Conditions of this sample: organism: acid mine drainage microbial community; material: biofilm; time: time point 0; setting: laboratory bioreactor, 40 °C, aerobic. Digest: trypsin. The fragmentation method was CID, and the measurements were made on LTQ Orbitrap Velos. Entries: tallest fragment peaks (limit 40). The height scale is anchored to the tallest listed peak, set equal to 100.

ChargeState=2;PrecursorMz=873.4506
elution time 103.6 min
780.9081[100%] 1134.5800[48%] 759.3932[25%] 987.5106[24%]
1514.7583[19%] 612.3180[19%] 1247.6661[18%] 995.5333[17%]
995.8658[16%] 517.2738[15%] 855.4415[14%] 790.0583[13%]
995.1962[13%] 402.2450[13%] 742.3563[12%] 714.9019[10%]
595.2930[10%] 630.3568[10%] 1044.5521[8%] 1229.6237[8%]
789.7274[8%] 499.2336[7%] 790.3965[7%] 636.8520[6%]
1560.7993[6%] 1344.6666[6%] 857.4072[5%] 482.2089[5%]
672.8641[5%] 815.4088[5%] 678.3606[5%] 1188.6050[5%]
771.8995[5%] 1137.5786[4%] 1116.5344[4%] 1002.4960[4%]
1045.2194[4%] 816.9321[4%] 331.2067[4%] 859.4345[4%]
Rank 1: NAPCIIFIDEIDAVGR
Estimated probability: 99%
Modifications: none | Elemental formula: C77H124N20O24S | Calculated mass: 1744.8818 Da | Measured neutral mass: 1744.887 Da
Explained peaks: y3 +VGR (331.2067) | y4 +A (402.2450) | y5 +D (517.2738) | y6 +I (630.3568) | y10 (1134.5800) | y11 +I (1247.6661) | y14 +PCI (1560.7993) | y14 2+ (780.9081) | b5 (499.2336) | b6 +I (612.3180) | b7 +F (759.3932) | b10 +IDE (1116.5344) | b11 +I (1229.6237) | b14 +DAV (1514.7583) | y8-NH3 (857.4072) | y14-H2O 2+ (771.8995) | b5-NH3 (482.2089) | b6-NH3 (595.2930) | b7-NH3 (742.3563) | b8-NH3 (855.4415)